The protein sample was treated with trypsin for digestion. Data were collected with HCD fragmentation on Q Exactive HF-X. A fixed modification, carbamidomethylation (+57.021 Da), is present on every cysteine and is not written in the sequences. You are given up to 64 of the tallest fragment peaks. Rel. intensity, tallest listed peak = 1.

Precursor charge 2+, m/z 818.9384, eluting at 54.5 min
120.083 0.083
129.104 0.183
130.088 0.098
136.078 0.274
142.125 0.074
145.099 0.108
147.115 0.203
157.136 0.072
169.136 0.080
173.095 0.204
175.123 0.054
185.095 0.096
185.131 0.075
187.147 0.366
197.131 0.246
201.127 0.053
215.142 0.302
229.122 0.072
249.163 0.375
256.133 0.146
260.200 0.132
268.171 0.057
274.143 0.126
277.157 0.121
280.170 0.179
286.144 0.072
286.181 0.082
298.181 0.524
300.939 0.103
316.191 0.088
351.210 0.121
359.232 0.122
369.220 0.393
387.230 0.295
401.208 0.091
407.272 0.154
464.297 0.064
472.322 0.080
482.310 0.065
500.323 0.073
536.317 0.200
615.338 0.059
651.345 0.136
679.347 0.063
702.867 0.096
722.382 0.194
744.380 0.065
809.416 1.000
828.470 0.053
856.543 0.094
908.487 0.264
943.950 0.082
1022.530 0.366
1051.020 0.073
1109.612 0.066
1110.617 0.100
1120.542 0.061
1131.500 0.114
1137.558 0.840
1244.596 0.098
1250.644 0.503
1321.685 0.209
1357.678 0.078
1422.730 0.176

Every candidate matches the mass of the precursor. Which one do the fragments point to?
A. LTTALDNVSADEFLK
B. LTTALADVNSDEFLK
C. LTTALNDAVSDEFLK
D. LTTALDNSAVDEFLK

Answer: A

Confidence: 99%
Assigned peaks:
| m/z | ion |
|---|---|
| 147.12 | y_1 |
| 260.20 | y_2 |
| 407.27 | y_3 |
| 536.32 | y_4 |
| 651.35 | y_5 |
| 722.38 | y_6 |
| 809.42 | y_7 |
| 908.49 | y_8 |
| 1022.53 | y_9 |
| 1137.56 | y_10 |
| 1250.64 | y_11 |
| 1321.69 | y_12 |
| 1422.73 | y_13 |
| 215.14 | b_2 |
| 316.19 | b_3 |
| 387.23 | b_4 |
| 615.34 | b_6 |
| 129.10 | y_1-H2O |
| 130.09 | y_1-NH3 |
| 1120.54 | y_10-NH3 |
| 702.87 | y_13-H2O^2 |
| 197.13 | b_2-H2O |
| 298.18 | b_3-H2O |
| 369.22 | b_4-H2O |
| 187.15 | a_2 |
| 359.23 | a_4 |
| 145.10 | TA-CO internal |
| 157.14 | AL-CO internal |
| 173.10 | TA internal |
| 185.13 | AL internal |
| 201.13 | LD-CO internal |
| 229.12 | LD internal |
| 256.13 | TTA-H2O internal |
| 268.17 | TAL-H2O internal |
| 274.14 | TTA internal |
| 286.18 | TAL internal |
| 401.21 | TALD internal |
| 120.08 | immonium F |